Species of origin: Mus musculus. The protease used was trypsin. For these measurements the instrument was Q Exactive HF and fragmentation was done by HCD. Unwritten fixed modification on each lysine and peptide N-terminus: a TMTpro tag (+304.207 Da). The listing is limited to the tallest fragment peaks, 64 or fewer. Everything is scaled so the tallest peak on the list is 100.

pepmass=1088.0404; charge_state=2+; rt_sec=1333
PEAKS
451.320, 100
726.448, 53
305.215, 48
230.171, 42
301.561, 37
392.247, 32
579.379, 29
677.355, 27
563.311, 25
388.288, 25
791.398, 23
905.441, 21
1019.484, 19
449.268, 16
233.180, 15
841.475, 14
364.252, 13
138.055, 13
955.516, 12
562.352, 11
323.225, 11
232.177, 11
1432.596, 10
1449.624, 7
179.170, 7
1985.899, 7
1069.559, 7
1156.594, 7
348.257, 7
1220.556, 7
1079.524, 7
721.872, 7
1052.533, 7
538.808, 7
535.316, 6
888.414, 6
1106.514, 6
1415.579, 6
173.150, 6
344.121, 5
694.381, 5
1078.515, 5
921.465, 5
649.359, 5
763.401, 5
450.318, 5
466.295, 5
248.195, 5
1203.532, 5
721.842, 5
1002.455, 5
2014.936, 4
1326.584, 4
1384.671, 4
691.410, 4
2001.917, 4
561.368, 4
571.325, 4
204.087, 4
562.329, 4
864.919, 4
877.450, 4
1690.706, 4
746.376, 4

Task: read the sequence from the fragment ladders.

The uncharged mass of the precursor at m/z 1088.0404 (2+) is 2174.066 Da.

Start at 19.018 (water plus a proton) and follow the y series from the C-terminus:
y1 451.320: +432.302 = K(+304.21)
y2 579.379: +128.059 = Q
y3 726.448: +147.069 = F
y4 841.475: +115.027 = D
y5 955.516: +114.041 = N
y6 1069.559: +114.043 = N
y7 1156.594: +87.035 = S
y9 1384.671: +228.077 = a gap that fits M + P, or N + N (order open)
Remainder from the last y ion to MH+: 790.40 = a gap of unknown composition

b series read N-terminus first; origin at a proton (1.007):
b1 392.247: +391.240 = S with the terminal +304.21
b2 449.268: +57.021 = G
b3 563.311: +114.043 = N
b4 677.355: +114.044 = N
b5 791.398: +114.043 = N
b6 905.441: +114.043 = N
b7 1019.484: +114.043 = N
b8 1106.514: +87.030 = S
b9 1220.556: +114.042 = N
b11 1449.624: +229.068 = a gap that fits D + N (order open)
Step from the last b ion to MH+ less water: 707.44 = a gap of unknown composition

Match = SGNNNNNSNNDFQK, mass (calc.) = 2174.060 Da.

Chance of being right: 0.99
Ion assignments:
451.320,y1
579.379,y2
726.448,y3
841.475,y4
955.516,y5
1069.559,y6
1156.594,y7
1384.671,y9
392.247,b1
449.268,b2
563.311,b3
677.355,b4
791.398,b5
905.441,b6
1019.484,b7
1106.514,b8
1220.556,b9
1449.624,b11
561.368,y2-H2O
562.352,y2-NH3
1052.533,y6-NH3
888.414,b6-NH3
1002.455,b7-NH3
1203.532,b9-NH3
1432.596,b11-NH3
364.252,a1
535.316,a3
649.359,a4
763.401,a5
877.450,a6
1078.515,a8
1079.524,precursor-NH3++
344.121,int(NND)
305.215,intact tag